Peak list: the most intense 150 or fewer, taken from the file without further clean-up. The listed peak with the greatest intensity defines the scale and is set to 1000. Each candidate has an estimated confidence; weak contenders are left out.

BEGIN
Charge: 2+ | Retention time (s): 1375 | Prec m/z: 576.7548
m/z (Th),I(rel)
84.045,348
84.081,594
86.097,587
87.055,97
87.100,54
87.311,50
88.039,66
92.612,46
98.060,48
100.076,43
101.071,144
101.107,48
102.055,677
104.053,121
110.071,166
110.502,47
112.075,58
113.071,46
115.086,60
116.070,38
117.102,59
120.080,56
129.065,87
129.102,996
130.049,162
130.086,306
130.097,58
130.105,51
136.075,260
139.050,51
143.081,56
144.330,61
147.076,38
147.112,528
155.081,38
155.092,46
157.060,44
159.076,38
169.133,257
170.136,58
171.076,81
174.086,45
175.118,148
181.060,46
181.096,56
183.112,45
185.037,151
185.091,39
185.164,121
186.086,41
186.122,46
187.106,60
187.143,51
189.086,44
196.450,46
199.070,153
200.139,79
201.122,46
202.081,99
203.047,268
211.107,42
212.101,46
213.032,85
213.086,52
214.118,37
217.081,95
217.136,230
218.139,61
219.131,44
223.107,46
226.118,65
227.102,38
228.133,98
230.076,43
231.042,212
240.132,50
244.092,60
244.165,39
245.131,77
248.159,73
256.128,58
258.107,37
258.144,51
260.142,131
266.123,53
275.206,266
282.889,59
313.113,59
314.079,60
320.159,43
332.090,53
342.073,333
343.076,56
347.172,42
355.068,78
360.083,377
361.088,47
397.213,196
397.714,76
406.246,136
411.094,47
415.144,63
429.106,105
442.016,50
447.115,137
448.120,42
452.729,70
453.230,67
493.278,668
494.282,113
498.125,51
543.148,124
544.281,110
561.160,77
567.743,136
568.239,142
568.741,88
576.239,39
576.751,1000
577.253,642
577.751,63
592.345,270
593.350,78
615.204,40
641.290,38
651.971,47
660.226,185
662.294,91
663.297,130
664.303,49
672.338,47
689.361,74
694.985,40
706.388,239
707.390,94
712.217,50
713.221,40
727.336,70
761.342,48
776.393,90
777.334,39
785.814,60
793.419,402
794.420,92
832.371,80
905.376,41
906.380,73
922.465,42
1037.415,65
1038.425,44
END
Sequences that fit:
1) C[Pyro-carbamidomethyl]SESNVSMKK (likely)
Fragment annotation: 84.045 immonium E-18; 84.081 immonium K-17; 87.055 immonium N; 101.107 immonium K; 102.055 immonium E; 104.053 immonium M; 129.102 y1-18; 130.086 y1-17; 147.112 y1; 203.047 a2; 213.032 b2-18; 231.042 b2; 275.206 y2; 332.090 a3; 342.073 b3-18; 343.076 b3-18 M+1; 347.172 int. SMK; 360.083 b3; 361.088 b3 M+1; 397.213 y7(2+); 397.714 y7(2+) M+1; 406.246 y3; 429.106 b4-18; 447.115 b4; 448.120 b4 M+1; 452.729 y8-18(2+); 453.230 y8-18(2+) M+1; 493.278 y4; 494.282 y4 M+1; 543.148 b5-18; 561.160 b5; 567.743 precursor-18(2+); 568.239 precursor-17(2+); 568.741 precursor-17(2+) M+1; 576.751 precursor(2+); 577.253 precursor(2+) M+1; 577.751 precursor(2+) M+2; 592.345 y5; 593.350 y5 M+1; 660.226 b6; 689.361 y6-17; 706.388 y6; 707.390 y6 M+1; 776.393 y7-17; 793.419 y7; 794.420 y7 M+1; 922.465 y8

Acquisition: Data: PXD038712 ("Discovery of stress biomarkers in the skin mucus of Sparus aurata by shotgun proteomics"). Source organism: Sparus aurata. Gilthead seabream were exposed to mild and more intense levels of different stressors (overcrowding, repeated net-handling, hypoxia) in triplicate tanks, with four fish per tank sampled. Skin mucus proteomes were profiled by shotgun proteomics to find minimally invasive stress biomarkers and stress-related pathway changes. Recorded for this sample: material: skin mucus; treatment: hypoxia. Digestion enzyme: trypsin. Instrument used: Q Exactive.